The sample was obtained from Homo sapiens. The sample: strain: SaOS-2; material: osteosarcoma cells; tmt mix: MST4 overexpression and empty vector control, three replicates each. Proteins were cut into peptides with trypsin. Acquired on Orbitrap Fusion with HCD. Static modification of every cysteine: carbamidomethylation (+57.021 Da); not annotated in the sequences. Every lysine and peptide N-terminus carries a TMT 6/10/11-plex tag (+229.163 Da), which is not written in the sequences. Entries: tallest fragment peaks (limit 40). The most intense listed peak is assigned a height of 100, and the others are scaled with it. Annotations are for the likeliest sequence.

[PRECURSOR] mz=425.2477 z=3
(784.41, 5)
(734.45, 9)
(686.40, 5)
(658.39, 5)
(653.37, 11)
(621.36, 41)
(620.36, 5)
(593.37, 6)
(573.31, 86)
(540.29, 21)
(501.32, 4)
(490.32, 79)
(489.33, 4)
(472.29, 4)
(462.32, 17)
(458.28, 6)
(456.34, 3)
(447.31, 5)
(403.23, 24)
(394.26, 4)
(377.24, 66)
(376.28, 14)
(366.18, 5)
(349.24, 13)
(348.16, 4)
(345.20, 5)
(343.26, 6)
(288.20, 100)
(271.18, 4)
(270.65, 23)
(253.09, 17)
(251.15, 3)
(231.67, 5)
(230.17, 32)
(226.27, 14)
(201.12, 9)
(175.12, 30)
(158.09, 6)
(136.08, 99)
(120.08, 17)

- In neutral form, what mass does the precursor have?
  The m/z less the proton mass (1.00728), all multiplied by 3, is 1272.721 Da.

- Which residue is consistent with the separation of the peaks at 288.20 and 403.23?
  They sit 115.03 apart, and that matches aspartate (D) (residue mass 115.03).

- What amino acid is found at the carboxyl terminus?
  It is arginine (R).

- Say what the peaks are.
  y1 +R: 175.12
y2 +I: 288.20
y3 +D: 403.23
y4 +H: 540.29
y4(2+): 270.65
y5 +L: 653.37
y6 +M: 784.41
b1 +F: 377.24
b2 +I: 490.32
b3 +M: 621.36
b4 +L: 734.45
y1-NH3: 158.09
y2-NH3: 271.18
a1: 349.24
a2: 462.32
a3: 593.37
internal-LH: 251.15
internal-HD: 253.09
internal-LHD: 366.18
imm F: 120.08
tag ion: 230.17

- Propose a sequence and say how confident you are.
  FIMLHDIR, probability 99%

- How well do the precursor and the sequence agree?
  Theoretical m/z = 425.2478, thus error = -0.2 ppm.

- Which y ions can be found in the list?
  y1, y2, y3, y4, y5 and y6.